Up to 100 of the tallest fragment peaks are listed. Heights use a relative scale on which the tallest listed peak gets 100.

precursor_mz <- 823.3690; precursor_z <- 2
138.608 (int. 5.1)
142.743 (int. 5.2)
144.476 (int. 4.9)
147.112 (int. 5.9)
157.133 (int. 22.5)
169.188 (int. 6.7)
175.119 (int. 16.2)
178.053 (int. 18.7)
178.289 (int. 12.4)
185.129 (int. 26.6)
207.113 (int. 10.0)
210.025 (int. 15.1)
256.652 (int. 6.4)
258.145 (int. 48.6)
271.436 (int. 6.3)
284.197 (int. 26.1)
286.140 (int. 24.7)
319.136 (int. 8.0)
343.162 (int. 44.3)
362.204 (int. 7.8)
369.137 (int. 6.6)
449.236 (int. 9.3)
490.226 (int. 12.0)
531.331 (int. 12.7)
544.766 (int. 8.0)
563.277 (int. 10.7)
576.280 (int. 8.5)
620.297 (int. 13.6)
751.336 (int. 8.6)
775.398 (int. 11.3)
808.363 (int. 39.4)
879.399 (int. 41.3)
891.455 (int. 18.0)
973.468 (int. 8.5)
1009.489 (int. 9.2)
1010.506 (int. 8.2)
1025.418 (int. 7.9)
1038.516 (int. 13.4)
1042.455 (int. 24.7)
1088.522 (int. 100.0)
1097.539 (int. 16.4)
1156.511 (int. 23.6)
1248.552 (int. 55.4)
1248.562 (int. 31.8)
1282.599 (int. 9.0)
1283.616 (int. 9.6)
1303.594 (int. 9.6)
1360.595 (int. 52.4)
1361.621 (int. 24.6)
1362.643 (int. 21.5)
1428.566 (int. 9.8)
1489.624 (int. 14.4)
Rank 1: [+57.0215]-VEGFNYAGMGNSTNK (85%); other (15%)
Mods: carbamidomethylation on the N-terminus; Calculated monoisotopic mass: 1644.7202 Da; Error: +2.0 ppm; Explained intensity: 41%; Cleavages seen: 13 of 14; Observed mass: 1644.723 Da; Order not fixed by the main ion series: T13-N14
Labelled peaks:
ion	m/z
y1	147.11
a2	258.15
b2	286.14
b3	343.16
y3	362.20
y4	449.24
b4	490.23
y5	563.28
y6	620.30
y7	751.34
y8	808.36
y9	879.40
y10-17	1025.42
y10	1042.46
y11	1156.51
y12	1303.59
y13	1360.60
y14	1489.62

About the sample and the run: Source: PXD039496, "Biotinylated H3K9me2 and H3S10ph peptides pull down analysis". Sample organism: Mus musculus. Conditions of this sample: strain: EGFP-SSC cell line; material: spermatogonial stem cell lysate; treatment: H3S10ph peptide bait; time: 48 h differentiation co-culture; extract: biotin-streptavidin peptide pull-down, on-bead digest. Proteolysis: trypsin. Instrument of acquisition: Orbitrap Fusion Lumos. The software merged each recognised isotope cluster into one peak at charge 1.